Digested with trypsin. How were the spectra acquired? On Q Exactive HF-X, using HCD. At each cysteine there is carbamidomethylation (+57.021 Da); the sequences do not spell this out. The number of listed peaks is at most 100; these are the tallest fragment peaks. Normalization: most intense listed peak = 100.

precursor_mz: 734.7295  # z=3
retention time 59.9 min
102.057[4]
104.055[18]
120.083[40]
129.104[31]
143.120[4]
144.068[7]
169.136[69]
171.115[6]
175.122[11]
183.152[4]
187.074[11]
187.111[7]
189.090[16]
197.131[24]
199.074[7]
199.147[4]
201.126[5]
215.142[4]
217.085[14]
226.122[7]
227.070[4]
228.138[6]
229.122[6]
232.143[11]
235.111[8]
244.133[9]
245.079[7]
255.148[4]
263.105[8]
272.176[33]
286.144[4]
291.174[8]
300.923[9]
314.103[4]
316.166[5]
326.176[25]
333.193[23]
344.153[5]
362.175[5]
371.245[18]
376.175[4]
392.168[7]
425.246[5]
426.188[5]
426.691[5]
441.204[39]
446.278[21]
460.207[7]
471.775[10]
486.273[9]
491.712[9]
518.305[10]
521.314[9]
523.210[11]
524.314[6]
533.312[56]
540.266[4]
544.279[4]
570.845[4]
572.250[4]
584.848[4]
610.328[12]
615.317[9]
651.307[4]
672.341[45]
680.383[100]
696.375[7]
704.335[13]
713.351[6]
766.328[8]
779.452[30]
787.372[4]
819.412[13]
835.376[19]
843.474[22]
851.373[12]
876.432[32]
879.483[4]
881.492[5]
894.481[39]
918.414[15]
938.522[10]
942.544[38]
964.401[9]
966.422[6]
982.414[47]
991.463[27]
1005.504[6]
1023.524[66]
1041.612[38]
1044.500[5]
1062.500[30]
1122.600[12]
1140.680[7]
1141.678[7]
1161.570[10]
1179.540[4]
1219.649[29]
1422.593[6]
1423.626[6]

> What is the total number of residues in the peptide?
The peptide is 20 residues long.

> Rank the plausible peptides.
KFLEPIDVVVADGFGEDVPR 0.99

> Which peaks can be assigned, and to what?
175.122  y1
272.176  y2
371.245  y3
486.273  y4
615.317  y5
672.341  y6
819.412  y7
876.432  y8
991.463  y9
1062.500  y10
1161.570  y11
518.305  b4
843.474  b7
942.544  b8
471.775  b8²⁺
1041.612  b9
521.314  b9²⁺
1140.680  b10
570.845  b10²⁺
255.148  y2-NH3
286.144  internal VAD
326.176  internal PID
344.153  internal EDV
425.246  internal PIDV
441.204  internal EDVP
524.314  internal PIDVV
102.057  imm(E)
120.083  imm(F)
1141.678  b10+i

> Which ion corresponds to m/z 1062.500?
Identity of m/z 1062.500: y10 - the last 10 residues (ADGFGEDVPR), charge 1+.

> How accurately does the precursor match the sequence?
The computed m/z is 734.7196; the error is therefore +13.5 ppm.

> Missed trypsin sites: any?
1; cleavage was missed after K1.